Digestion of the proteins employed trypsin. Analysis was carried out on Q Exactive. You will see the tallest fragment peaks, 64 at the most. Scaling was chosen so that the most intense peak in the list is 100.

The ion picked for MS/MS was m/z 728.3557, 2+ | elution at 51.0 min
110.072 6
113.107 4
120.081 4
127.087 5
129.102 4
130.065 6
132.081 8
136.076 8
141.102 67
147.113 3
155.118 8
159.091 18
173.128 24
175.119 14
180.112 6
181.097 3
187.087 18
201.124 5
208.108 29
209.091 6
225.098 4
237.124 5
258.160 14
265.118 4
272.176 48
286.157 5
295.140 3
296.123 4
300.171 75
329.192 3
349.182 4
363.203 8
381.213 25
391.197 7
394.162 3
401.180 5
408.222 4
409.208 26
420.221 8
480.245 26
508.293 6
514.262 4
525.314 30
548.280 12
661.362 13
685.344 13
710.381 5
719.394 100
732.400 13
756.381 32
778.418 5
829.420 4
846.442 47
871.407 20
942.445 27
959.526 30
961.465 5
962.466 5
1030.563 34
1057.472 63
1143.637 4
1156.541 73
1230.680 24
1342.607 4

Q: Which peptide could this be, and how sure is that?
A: IWVDADAC[Carbamidomethyl]PGPVR [0.99]

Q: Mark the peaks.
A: 175.12 (y1); 525.31 (y5); 685.34 (y6); 756.38 (y7); 871.41 (y8); 942.45 (y9); 1057.47 (y10); 1156.54 (y11); 1342.61 (y12); 300.17 (b2); 514.26 (b4); 508.29 (y5-NH3); 272.18 (a2); 401.18 (internal WVD); 159.09 (imm. W)
Probable second peptide in the scan: QPSIAINAIQASSR/2 at m/z 728.40, with 349.18 (y3); 420.22 (y4); 548.28 (y5); 661.36 (y6); 732.40 (y7); 846.44 (y8); 959.53 (y9); 1030.56 (y10); 1230.68 (y12)